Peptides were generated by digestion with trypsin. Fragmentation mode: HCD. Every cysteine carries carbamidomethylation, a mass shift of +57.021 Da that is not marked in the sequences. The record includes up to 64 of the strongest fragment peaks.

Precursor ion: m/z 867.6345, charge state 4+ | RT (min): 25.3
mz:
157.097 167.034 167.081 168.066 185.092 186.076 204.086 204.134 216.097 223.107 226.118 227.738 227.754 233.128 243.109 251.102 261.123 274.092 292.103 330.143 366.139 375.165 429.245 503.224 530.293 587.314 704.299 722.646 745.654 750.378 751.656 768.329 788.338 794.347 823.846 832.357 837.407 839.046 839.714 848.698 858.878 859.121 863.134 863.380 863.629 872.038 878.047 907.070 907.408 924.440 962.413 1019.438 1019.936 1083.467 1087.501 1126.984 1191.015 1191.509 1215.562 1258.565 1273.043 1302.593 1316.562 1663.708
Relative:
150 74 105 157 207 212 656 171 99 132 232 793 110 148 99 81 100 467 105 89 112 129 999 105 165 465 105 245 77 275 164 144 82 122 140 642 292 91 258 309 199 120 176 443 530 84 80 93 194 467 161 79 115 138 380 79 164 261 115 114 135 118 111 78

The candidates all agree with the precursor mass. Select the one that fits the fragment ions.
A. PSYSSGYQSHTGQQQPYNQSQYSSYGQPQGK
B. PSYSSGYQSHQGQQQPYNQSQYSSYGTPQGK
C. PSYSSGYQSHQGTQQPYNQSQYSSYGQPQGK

B - PSYSSGYQSHQGQQQPYNQSQYSSYGTPQGK. Number of matched b and y ions: 3 for A, 20 for B and 3 for C.

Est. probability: 0.99
Ions assigned: 429.245 = y4; 832.357 = b15^2; 863.629 = precursor-17^4 isotope; 924.440 = y9; 587.314 = y6; 863.380 = precursor-17^4; 1087.501 = y10; 837.407 = y8; 750.378 = y7; 1191.509 = b21^2 isotope; 226.118 = int(QP); 185.092 = b2; 907.408 = y9-17; 863.134 = precursor-18^4; 204.134 = y2; 530.293 = y5; 1191.015 = b21^2; 962.413 = b17^2; 157.097 = a2; 233.128 = int(PY-28); 768.329 = b14^2; 823.846 = b15-17^2; 1083.467 = b19^2; 223.107 = int(SY-28); 375.165 = int(PYN); 1302.593 = y12; 1019.936 = b18^2 isotope; 1215.562 = y11; 503.224 = int(QPYN); 167.081 = b2-18; 704.299 = b13^2; 261.123 = int(PY); 216.097 = int(QS); 243.109 = int(NQ); 330.143 = b3-18; 251.102 = int(SY); 1019.438 = b18^2; 1126.984 = b20^2; 1663.708 = b15